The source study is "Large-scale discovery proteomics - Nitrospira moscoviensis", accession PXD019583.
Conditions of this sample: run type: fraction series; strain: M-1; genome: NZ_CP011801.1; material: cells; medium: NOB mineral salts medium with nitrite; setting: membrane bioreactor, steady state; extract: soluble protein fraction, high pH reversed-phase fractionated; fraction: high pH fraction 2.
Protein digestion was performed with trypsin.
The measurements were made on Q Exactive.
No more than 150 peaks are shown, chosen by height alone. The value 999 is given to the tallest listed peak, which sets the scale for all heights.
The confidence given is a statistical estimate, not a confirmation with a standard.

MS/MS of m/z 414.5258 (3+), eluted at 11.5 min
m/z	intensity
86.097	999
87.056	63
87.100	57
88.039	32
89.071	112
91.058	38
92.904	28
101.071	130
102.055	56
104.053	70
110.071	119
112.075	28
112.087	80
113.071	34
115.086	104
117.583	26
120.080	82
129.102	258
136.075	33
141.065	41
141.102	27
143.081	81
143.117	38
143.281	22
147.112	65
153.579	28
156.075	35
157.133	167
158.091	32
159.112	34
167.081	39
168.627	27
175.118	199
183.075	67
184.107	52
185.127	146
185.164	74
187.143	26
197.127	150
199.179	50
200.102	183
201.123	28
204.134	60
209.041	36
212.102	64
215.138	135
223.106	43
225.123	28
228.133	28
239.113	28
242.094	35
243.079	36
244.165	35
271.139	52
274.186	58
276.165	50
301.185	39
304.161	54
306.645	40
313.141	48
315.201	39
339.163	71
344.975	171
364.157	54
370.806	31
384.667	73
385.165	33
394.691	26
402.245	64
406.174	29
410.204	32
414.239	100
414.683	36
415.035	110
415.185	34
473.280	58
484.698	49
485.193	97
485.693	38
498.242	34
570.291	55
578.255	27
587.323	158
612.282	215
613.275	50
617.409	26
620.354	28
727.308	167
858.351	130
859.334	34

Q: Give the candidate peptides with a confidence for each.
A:
* IAAQMDGGGHER: 0.99

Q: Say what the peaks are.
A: 86.10: immonium L/I, 87.10: immonium L/I M+1, 88.04: immonium D, 101.07: immonium Q, 102.06: immonium E, 104.05: immonium M, 110.07: immonium H, 112.09: immonium R-NH3, 115.09: internal AA-CO, 143.08: internal AA, 157.13: a2, 158.09: y1-NH3, 175.12: y1, 185.13: b2, 200.10: internal AQ, 271.14: internal AAQ, 304.16: y2, 306.65: y6++, 364.16: y7++, 484.70: y9-H2O++, 485.19: y9-NH3++, 485.69: y9-NH3++ M+1, 498.24: y4, 612.28: y6, 727.31: y7, 858.35: y8

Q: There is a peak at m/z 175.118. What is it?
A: It is y1 at m/z 175.118: the last residue (R), charge 1+.

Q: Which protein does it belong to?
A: Cysteine desulfurase IscS (iscS, A0A0K2GIC1), residues 226 to 237.

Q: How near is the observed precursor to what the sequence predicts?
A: m/z calculated: 414.5279. Resulting error: -5.1 ppm.

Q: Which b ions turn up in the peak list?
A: b2.